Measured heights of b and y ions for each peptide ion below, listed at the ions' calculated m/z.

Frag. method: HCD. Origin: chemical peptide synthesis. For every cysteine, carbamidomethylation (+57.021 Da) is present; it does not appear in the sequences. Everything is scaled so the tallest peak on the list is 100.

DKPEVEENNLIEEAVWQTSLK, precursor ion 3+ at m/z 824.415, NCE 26
```
147.113|10.0 = y1
244.129|10.0 = b2
260.197|6.0 = y2
347.229|13.0 = y3
381.711|4.0 = y6^2
431.245|2.0 = y7^2
448.277|27.0 = y4
470.225|3.0 = b4
528.236|36.0 = b9^2
569.293|8.0 = b5
576.335|30.0 = y5
584.778|32.0 = b10^2
595.806|3.0 = y10^2
641.320|13.0 = b11^2
652.348|3.0 = y11^2
698.336|8.0 = b6
705.841|17.0 = b12^2
762.414|100.0 = y6
770.362|22.0 = b13^2
805.881|15.0 = b14^2
827.378|7.0 = b7
855.415|3.0 = b15^2
861.483|48.0 = y7
932.520|36.0 = y8
941.421|6.0 = b8
948.455|4.0 = b16^2
1012.484|4.0 = b17^2
1055.464|44.0 = b9
1061.563|35.0 = y9
1106.524|3.0 = b19^2
1114.558|3.0 = y19^2
1168.548|50.0 = b10
1190.605|88.0 = y10
1281.632|22.0 = b11
1303.689|29.0 = y11
1410.675|6.0 = b12
1539.717|3.0 = b13
1709.823|7.0 = b15
```

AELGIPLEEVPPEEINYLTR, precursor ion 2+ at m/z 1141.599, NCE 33
```
175.119|6.8 = y1
201.087|15.1 = b2
314.171|5.8 = b3
371.193|32.1 = b4
484.277|4.0 = b5
616.320|9.0 = y10^2
666.357|8.8 = y5
779.441|4.8 = y6
908.484|5.5 = y7
1134.579|7.8 = y9
1231.632|100.0 = y10
1330.700|7.9 = y11
1459.743|7.7 = y12
1588.785|4.4 = y13
1798.922|16.3 = y15
```

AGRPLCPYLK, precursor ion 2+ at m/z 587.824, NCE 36
```
129.066|2.0 = b2
147.113|47.0 = y1
248.156|1.0 = b5^2
260.197|32.0 = y2
285.167|22.0 = b3
328.171|57.0 = b6^2
376.697|23.0 = b7^2
423.260|3.0 = y3
445.744|4.0 = y7^2
458.229|7.0 = b8^2
495.304|20.0 = b5
520.313|16.0 = y4
655.334|100.0 = b6
680.344|7.0 = y5
752.387|1.0 = b7
793.428|1.0 = y6
890.480|12.0 = y7
915.451|73.0 = b8
1028.535|20.0 = b9
```

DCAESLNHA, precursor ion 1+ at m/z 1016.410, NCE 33
```
227.114|100.0 = y2
276.065|41.0 = b2
341.157|79.0 = y3
347.102|29.0 = b3
454.241|16.0 = y4
476.145|29.0 = b4
541.273|40.0 = y5
563.177|21.0 = b5
670.315|11.0 = y6
676.261|13.0 = b6
741.353|8.0 = y7
790.304|7.0 = b7
901.383|13.0 = y8
927.362|28.0 = b8
```

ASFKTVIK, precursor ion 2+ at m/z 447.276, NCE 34
```
147.113|100.0 = y1
159.076|25.0 = b2
260.197|36.0 = y2
294.708|4.0 = y5^2
306.145|2.0 = b3
359.265|12.0 = y3
368.242|37.0 = y6^2
411.758|69.0 = y7^2
434.240|14.0 = b4
460.313|54.0 = y4
535.287|21.0 = b5
588.408|60.0 = y5
634.356|32.0 = b6
735.476|38.0 = y6
747.440|7.0 = b7
822.508|16.0 = y7
```

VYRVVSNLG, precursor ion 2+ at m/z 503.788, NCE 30
```
189.123|16.0 = y2
263.139|2.0 = b2
309.192|2.0 = b5^2
352.708|1.0 = b6^2
409.730|6.0 = b7^2
419.240|5.0 = b3
466.272|4.0 = b8^2
518.309|6.0 = b4
617.377|18.0 = b5
704.409|9.0 = b6
744.436|3.0 = y7
818.452|100.0 = b7
907.500|2.0 = y8
```

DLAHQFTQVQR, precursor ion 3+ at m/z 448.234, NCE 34
```
175.119|75.0 = y1
201.627|2.5 = y3^2
229.118|22.6 = b2
303.178|52.4 = y2
402.246|100.0 = y3
437.214|22.1 = b4
522.273|7.7 = y8^2
530.305|93.8 = y4
557.791|3.4 = y9^2
565.273|43.9 = b5
614.333|5.5 = y10^2
631.352|40.5 = y5
712.341|18.6 = b6
778.421|39.4 = y6
813.389|5.3 = b7
906.479|62.0 = y7
941.448|2.0 = b8
```

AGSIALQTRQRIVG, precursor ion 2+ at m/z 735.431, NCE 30
```
175.108|15.0 = y2
216.098|26.0 = b3
329.182|19.0 = b4
400.219|46.0 = b5
572.352|22.0 = y5
591.839|100.0 = b11^2
648.381|25.0 = b12^2
671.402|18.0 = y12^2
697.915|97.0 = b13^2
829.500|13.0 = y7
898.510|28.0 = b9
```

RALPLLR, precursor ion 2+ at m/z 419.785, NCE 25
```
175.119|99.0 = y1
219.645|4.0 = b4^2
341.230|15.0 = b3
498.340|32.0 = y4
551.366|64.0 = b5
611.424|18.0 = y5
664.450|100.0 = b6
682.461|46.0 = y6
```

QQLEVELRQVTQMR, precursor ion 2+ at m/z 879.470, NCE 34
```
175.119|91.8 = y1
257.124|59.5 = b2
370.208|100.0 = b3
499.251|31.1 = b4
516.293|33.1 = y8^2
598.320|26.9 = b5
727.362|32.2 = b6
840.446|24.3 = b7
996.547|16.0 = b8
1124.606|21.3 = b9
```